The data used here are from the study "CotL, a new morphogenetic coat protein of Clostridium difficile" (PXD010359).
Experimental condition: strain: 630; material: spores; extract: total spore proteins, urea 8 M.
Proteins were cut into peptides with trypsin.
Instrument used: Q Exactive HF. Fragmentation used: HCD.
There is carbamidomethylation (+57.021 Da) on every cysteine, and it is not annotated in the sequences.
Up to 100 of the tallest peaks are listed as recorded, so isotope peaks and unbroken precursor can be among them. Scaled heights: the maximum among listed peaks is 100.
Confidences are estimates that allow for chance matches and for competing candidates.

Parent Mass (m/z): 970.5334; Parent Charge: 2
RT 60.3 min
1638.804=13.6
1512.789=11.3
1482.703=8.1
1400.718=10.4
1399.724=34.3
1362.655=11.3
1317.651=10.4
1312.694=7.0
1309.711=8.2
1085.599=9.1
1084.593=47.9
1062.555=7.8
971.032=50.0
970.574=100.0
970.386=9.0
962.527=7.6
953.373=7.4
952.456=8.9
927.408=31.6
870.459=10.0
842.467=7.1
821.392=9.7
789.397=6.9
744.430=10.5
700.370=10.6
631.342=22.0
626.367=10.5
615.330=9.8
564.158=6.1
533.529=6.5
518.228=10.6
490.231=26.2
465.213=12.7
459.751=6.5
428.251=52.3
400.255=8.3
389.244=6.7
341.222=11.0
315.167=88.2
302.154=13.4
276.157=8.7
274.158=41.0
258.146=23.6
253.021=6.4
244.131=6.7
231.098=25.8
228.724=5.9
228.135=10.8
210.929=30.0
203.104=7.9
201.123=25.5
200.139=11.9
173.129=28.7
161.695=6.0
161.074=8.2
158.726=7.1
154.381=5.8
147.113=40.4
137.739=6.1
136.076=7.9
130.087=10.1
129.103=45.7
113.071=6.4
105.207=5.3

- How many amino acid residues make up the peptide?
  It contains 17 residues.

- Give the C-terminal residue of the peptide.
  That is lysine (K).

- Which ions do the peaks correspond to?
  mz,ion
147.113,y1
276.157,y2
389.244,y3
631.342,y5
744.430,y6
1084.593,y9
1312.694,y11
1399.724,y12
700.370,y12++
1512.789,y13
870.459,y15++
201.123,b2
315.167,b3
428.251,b4
1309.711,b12
129.103,y1-H2O
130.087,y1-NH3
258.146,y2-H2O
173.129,a2
400.255,a4
200.139,internal-IN-CO
228.135,internal-IN
244.131,internal-DK
341.222,internal-INL
1085.599,y9 13C
1400.718,y12 13C

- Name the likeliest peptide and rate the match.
  * SINLLSNNPDKINQLEK: 90%